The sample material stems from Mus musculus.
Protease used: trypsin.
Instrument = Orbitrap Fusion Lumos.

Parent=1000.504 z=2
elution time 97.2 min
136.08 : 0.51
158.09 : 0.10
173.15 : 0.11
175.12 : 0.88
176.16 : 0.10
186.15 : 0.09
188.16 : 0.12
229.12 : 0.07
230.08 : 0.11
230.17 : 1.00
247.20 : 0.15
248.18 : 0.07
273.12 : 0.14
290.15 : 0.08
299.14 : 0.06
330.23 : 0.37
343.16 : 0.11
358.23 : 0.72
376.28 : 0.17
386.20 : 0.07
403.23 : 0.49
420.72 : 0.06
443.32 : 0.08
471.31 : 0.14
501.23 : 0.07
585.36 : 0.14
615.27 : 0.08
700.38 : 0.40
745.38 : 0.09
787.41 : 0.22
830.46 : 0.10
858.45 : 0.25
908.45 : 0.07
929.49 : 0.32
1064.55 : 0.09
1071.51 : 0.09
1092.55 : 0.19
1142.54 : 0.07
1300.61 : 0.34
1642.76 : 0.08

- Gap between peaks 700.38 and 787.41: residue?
  The spacing of 87.03 matches serine (S), whose residue mass is 87.03.

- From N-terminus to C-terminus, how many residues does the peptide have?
  It contains 15 residues.

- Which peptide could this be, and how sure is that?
  (+229.16)-QLNDSAAYYLNDLDR (99%)

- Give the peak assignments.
  immonium Y 136.08
y1-NH3 158.09
y1 175.12
int(DL) 229.12
int(ND) 230.08
whole tag 230.17
y2-NH3 273.12
y2 290.15
a1 330.23
int(LND) 343.16
b1 358.23
y3-NH3 386.20
y3 403.23
a2 443.32
b2 471.31
y4-NH3 501.23
b3 585.36
y5-NH3 615.27
b4 700.38
y6 745.38
b5 787.41
a6 830.46
b6 858.45
y7 908.45
b7 929.49
a8 1064.55
y8 1071.51
b8 1092.55
y9 1142.54
y11 1300.61
y14 1642.76

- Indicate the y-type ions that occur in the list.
  y1, y2, y3, y6, y7, y8, y9, y11 and y14.

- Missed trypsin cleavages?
  No site was missed.

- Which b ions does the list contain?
  b1, b2, b3, b4, b5, b6, b7 and b8.